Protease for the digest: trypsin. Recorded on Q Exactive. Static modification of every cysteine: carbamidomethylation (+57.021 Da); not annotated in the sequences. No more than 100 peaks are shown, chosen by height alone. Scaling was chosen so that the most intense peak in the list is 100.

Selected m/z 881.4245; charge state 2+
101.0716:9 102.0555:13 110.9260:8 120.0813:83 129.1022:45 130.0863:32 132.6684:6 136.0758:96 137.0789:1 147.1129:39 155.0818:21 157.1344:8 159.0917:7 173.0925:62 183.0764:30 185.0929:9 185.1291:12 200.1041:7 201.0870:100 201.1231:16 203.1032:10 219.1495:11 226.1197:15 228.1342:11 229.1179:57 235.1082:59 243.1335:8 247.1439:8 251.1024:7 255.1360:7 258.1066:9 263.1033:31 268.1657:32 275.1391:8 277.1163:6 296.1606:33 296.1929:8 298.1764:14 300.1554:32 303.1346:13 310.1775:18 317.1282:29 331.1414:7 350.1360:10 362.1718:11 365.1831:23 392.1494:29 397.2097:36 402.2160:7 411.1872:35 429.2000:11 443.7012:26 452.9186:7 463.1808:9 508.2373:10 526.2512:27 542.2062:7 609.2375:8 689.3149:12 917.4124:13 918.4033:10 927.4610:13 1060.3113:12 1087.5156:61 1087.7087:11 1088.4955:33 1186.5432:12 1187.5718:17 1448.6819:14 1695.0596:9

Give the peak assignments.
102.0555 = a1, 120.0813 = imm(F), 129.1022 = y1-H2O, 130.0863 = y1-NH3, 136.0758 = imm(Y), 137.0789 = imm(Y) 13C, 147.1129 = y1, 157.1344 = int. AI-CO, 173.0925 = a2, 183.0764 = b2-H2O, 185.1291 = int. AI, 201.0870 = b2, 201.1231 = int. ID-CO, 219.1495 = int. FV-CO, 228.1342 = int. LN, 229.1179 = int. ID, 235.1082 = int. DF-CO, 247.1439 = int. FV, 251.1024 = int. SY, 263.1033 = int. DF, 296.1606 = b3-H2O, 300.1554 = int. AID, 310.1775 = y2, 362.1718 = int. DFV, 397.2097 = y3, 411.1872 = b4-H2O, 429.2000 = b4, 508.2373 = y4-H2O, 526.2512 = y4, 689.3149 = y5, 917.4124 = y7, 1087.5156 = y9, 1448.6819 = y12

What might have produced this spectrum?
EAIDFVGLNNYESYK, 99%

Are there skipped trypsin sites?
No, none.

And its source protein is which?
ABC transporter domain-containing protein (HMPREF9195_02140, A0AA87TE39, Treponema medium), residues 157 to 171.

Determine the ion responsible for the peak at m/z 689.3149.
The signal at m/z 689.3149 corresponds to y5, namely the last 5 residues (YESYK), charge 1+.